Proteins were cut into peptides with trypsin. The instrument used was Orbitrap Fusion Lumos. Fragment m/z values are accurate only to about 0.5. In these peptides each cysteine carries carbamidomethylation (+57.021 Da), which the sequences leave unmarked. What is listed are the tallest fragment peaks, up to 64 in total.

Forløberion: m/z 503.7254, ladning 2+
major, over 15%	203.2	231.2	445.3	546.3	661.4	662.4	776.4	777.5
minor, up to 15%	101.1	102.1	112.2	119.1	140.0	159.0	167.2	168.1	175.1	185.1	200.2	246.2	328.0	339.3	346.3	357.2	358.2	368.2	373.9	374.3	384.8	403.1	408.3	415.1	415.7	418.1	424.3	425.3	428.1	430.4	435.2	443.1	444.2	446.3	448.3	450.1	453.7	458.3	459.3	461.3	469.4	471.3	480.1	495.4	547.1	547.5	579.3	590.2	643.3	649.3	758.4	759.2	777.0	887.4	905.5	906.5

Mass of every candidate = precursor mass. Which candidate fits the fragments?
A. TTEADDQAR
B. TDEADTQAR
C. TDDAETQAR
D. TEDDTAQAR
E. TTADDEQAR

D: TEDDTAQAR.

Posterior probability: 99%
Peak assignments: 175.1 [y1], 203.2 [a2], 231.2 [b2], 246.2 [y2], 346.3 [b3], 374.3 [y3], 445.3 [y4], 461.3 [b4], 546.3 [y5], 643.3 [y6-H2O], 661.4 [y6], 662.4 [y6 13C], 758.4 [y7-H2O], 776.4 [y7], 887.4 [y8-H2O], 905.5 [y8], 906.5 [y8 13C]